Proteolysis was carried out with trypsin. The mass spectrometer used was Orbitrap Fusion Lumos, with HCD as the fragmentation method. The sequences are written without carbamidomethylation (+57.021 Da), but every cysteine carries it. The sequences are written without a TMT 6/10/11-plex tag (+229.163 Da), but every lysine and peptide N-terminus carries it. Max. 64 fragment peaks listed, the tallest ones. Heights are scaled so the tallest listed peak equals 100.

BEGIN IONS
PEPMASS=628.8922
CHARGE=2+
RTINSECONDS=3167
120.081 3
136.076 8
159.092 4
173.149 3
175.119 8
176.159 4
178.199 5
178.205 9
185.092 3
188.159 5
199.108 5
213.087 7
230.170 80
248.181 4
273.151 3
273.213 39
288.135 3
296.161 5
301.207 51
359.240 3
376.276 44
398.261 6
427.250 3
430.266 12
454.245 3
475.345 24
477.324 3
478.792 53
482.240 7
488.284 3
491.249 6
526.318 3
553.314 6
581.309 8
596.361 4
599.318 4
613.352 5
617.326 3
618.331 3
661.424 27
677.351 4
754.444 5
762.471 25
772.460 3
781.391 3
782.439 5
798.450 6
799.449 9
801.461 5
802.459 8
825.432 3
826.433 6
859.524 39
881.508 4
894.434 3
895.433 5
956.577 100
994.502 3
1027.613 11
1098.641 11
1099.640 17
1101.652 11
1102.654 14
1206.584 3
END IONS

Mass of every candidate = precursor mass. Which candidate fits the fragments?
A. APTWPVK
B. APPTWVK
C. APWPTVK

Candidate B.

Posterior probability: 99%
Fragment ions: {"159.092": "imm(W)", "199.108": "internal-PT", "230.170": "cleaved tag", "273.213": "a1", "288.135": "internal-TW", "296.161": "internal-PPT", "301.207": "b1", "376.276": "y1", "398.261": "b2", "430.266": "y5++", "475.345": "y2", "478.792": "y6++", "482.240": "internal-PPTW", "581.309": "internal-PPTWV", "596.361": "b4", "661.424": "y3", "754.444": "a5", "762.471": "y4", "782.439": "b5", "859.524": "y5", "881.508": "b6", "956.577": "y6"}